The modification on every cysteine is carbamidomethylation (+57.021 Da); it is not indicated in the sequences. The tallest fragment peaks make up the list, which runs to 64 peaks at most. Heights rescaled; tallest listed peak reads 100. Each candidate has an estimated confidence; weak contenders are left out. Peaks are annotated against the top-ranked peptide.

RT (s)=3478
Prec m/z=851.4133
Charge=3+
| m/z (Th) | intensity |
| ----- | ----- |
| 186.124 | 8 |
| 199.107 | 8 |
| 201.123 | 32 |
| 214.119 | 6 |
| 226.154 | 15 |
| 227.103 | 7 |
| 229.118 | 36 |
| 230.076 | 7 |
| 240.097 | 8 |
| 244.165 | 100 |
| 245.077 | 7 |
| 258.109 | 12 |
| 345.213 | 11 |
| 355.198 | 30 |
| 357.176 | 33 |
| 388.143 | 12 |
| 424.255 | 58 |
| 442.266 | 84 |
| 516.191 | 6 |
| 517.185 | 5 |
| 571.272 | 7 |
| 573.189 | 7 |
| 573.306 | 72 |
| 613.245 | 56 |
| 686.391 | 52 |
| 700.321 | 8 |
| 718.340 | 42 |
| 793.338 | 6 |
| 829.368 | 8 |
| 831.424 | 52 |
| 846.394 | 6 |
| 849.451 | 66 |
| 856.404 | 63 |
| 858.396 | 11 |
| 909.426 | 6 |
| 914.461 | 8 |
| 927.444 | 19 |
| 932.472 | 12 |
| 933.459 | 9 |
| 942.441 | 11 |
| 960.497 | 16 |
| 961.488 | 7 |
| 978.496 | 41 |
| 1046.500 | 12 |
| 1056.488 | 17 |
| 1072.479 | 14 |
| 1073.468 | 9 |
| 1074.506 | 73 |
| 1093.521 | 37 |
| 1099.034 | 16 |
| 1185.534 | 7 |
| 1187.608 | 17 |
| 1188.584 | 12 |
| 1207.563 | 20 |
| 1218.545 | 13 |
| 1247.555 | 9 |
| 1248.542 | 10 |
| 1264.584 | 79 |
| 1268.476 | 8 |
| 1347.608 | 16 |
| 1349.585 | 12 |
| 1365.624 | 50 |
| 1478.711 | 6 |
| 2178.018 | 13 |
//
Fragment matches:
244.17  y2
345.21  y3
442.27  y4
573.31  y5
686.39  y6
849.45  y7
978.50  y8
1093.52  y9
1207.56  y10
1264.58  y11
1365.62  y12
1478.71  y13
229.12  b2
357.18  b3
927.44  b8
1074.51  b9
226.15  y2-H2O
424.26  y4-H2O
1247.56  y11-NH3
1347.61  y12-H2O
2178.02  y19-H2O
909.43  b8-H2O
1056.49  b9-H2O
201.12  a2
199.11  int. PT
227.10  int. PE
230.08  int. ND
240.10  int. EQ-H2O
245.08  int. DE
258.11  int. EQ
355.20  int. PEK
388.14  int. TGND
571.27  int. PEKDT
718.34  int. PEKDTF
Call: VEQPEKDTFITGNDEYLMPTPK
Probability correct: 99%
Modified residues: none
Calculated mass: 2551.2152 Da
Share of listed intensity explained: 71%
Cleavages seen: 15 of 21
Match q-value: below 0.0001
Protein match: Thioredoxin domain-containing protein (SMACR_01003, A0A8S8ZHF7)
Organism: Sordaria macrospora
Measured neutral mass: 2551.218 Da

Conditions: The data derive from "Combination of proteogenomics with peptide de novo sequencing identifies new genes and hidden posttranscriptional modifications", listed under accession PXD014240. Material from Sordaria macrospora was analysed. Protease: trypsin.